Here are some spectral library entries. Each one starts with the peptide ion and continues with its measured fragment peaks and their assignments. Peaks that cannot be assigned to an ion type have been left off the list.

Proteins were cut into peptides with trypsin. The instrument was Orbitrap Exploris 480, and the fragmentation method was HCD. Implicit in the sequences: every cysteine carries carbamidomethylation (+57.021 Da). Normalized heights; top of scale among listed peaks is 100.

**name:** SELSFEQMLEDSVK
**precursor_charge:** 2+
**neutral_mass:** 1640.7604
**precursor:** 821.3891
   Ion m/z     I(rel)      label
================================
   120.080         48 immonium F
   129.101         15    y_1-H2O
   147.112         15        y_1
   173.127         11 internal LS-CO
   189.085         42        a_2
   201.122         22 internal LS
   207.111         10 internal SF-CO
   217.080        100        b_2
   235.106          8 internal SF
   330.164         19        b_3
   333.211         12        y_3
   399.184         15    b_4-H2O
   417.194          8        b_4
   448.237         17        y_4
   577.280         18        y_5
   690.363         20        y_6
   932.432         12    y_8-NH3
   949.457         18        y_8
  1060.486          8    y_9-H2O
  1061.498          8 y_9-H2O iso1
  1078.498         30        y_9
  1225.568         23       y_10
  1312.598         35       y_11
  1425.680          8       y_12
END
Estimated confidence: secure, 99%

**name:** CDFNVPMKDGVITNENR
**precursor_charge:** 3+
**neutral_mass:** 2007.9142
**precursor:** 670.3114
   Ion m/z     I(rel)      label
================================
   120.080         91 immonium F
   133.042         53        a_1
   175.118         39        y_1
   187.143         25 internal IT-CO
   215.138         22 internal IT
   262.117         37 internal FN
   276.064         79        b_2
   289.160         27        y_2
   423.130         28        b_3
   532.243         33        y_4
   537.171         28        b_4
   573.300         27     y_10++
   628.308         28 internal PMKDGV
   633.291        100        y_5
   687.342         73     y_12++
   746.375         85        y_6
   902.463         58        y_8
  1017.489         65        y_9
  1145.583         26       y_10
  1373.676         35       y_12
END
Estimated confidence: secure, 99%

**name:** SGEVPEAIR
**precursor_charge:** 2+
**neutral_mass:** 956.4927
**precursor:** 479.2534
   Ion m/z     I(rel)      label
================================
   117.066          7        a_2
   145.060         32        b_2
   175.119         29        y_1
   246.108          5        a_3
   274.103         58        b_3
   293.171         17      y_5++
   298.139          6 internal PEA
   359.239         10        y_3
   488.283          5        y_4
   568.309          5    y_5-NH3
   585.333        100        y_5
   684.402         14        y_6
   813.449          4        y_7
END
Estimated confidence: secure, 99%

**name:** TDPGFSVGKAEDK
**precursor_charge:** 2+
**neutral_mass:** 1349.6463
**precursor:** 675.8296
   Ion m/z     I(rel)      label
================================
   120.080         12 immonium F
   129.102         68    y_1-H2O
   130.086         20    y_1-NH3
   147.112         43        y_1
   189.086         14        a_2
   217.081         14        b_2
   257.160         15 internal GKA
   262.141         20        y_2
   302.149         16 internal PGF
   567.791        100     y_11++
   647.333         26        y_6
   746.400         15        y_7
   833.433         33        y_8
   980.499         18        y_9
  1037.518         30       y_10
  1134.580         22       y_11
END
Estimated confidence: secure, 99%

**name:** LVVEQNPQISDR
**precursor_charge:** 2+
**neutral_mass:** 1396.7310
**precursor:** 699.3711
   Ion m/z     I(rel)      label
================================
   175.119         42        y_1
   185.164         96        a_2
   201.123         14 internal IS
   213.159        100        b_2
   226.118         10 internal PQ
   229.118         19 internal VE
   312.227         13        b_3
   357.174         10 internal VEQ
   358.188         11      y_6++
   377.177         32        y_3
   490.259         12        y_4
   715.372         99        y_6
   829.414         48        y_7
   940.451         14    y_8-NH3
   957.470         46        y_8
  1086.517         68        y_9
  1185.583         67       y_10
END
Estimated confidence: secure, 99%